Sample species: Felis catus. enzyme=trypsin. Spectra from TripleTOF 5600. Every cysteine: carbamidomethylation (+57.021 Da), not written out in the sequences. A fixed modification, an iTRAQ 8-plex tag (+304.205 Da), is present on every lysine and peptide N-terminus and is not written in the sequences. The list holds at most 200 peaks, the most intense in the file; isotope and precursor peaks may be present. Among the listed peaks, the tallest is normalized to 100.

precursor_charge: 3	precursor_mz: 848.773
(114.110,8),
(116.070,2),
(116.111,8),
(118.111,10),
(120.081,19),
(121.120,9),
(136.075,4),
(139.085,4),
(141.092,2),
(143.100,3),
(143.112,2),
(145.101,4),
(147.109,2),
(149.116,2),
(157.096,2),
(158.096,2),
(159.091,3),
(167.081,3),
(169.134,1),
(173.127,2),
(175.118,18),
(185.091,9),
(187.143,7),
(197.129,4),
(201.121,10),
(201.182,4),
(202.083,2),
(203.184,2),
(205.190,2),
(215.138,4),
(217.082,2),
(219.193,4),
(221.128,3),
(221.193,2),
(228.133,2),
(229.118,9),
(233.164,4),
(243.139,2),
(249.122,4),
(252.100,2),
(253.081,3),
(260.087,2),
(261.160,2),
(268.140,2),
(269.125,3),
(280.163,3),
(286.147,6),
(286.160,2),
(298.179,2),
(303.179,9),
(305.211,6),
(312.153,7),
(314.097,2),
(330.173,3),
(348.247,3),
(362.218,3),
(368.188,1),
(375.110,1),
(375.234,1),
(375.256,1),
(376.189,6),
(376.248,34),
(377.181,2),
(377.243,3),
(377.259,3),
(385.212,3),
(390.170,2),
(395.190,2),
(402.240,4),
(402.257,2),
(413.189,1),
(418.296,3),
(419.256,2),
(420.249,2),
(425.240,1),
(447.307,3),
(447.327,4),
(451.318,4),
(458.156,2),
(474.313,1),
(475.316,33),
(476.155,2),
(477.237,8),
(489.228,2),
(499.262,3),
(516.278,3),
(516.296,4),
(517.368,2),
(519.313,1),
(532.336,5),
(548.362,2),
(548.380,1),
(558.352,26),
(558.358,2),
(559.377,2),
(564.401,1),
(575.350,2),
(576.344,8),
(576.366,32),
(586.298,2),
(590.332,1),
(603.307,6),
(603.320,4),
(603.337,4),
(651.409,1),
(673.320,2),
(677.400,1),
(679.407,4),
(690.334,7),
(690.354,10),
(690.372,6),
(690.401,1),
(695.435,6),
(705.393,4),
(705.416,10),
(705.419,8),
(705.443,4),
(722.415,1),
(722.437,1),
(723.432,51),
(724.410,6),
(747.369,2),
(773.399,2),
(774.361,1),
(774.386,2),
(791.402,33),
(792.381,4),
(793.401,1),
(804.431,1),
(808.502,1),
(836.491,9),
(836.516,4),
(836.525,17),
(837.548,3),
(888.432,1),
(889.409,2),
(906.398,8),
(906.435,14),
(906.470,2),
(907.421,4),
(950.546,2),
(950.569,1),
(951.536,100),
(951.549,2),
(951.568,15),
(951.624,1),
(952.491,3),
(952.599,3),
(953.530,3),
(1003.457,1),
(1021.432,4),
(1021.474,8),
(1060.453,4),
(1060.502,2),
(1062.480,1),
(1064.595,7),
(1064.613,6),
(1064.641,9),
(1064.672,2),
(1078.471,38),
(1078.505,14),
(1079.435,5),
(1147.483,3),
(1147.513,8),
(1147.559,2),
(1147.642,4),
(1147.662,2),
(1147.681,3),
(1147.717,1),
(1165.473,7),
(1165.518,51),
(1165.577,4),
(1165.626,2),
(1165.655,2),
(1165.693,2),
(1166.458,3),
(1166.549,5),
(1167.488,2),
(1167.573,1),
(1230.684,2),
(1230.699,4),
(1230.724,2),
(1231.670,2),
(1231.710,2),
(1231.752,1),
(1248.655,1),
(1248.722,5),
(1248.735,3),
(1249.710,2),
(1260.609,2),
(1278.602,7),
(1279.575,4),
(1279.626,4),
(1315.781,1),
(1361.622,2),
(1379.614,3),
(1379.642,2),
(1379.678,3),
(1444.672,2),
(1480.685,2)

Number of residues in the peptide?
21 amino acid residues.

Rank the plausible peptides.
- AVTFIDLTTLSGDDTSSNVQR, 99%

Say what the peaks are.
y1 (175.118), y2 (303.179), y3 (402.240), y4 (516.296), y5 (603.320), y6 (690.354), y7 (791.402), y8 (906.435), y9 (1021.474), y10 (1078.471), y11 (1165.518), y12 (1278.602), y13 (1379.614), y13 2+ (690.334), y14 (1480.685), b1 (376.248), b2 (475.316), b3 (576.366), b4 (723.432), b5 (836.516), b6 (951.536), b7 (1064.641), b8 (1165.693), y2-NH3 (286.147), y3-NH3 (385.212), y4-NH3 (499.262), y5-NH3 (586.298), y6-NH3 (673.320), y7-H2O (773.399), y7-NH3 (774.386), y8-H2O (888.432), y8-NH3 (889.409), y9-H2O (1003.457), y10-H2O (1060.453), y11-H2O (1147.483), y13-H2O (1361.622), b3-H2O (558.352), b4-H2O (705.419), b8-H2O (1147.681), b9-H2O (1248.722), a2 (447.327), a3 (548.380), a4 (695.435), int LT-CO (187.143), int LT-H2O (197.129), int SN (202.083), int LT (215.138), int DT (217.082), int TF-CO (221.128), int VQ (228.133), int ID (229.118), int FI-CO (233.164), int TF (249.122), int SGD (260.087), int FI (261.160), int FID (376.189), int TFID (477.237), tag ion (305.211), reporter ion (114.110), reporter ion (116.111), reporter ion (118.111), reporter ion (121.120)

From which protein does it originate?
deoxyribose-phosphate aldolase (DERA, A0ABI7Z4I7), residues 136 to 156.

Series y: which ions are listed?
y1, y2, y3, y4, y5, y6, y7, y8, y9, y10, y11, y12, y13 and y14.

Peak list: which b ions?
b1, b2, b3, b4, b5, b6, b7 and b8.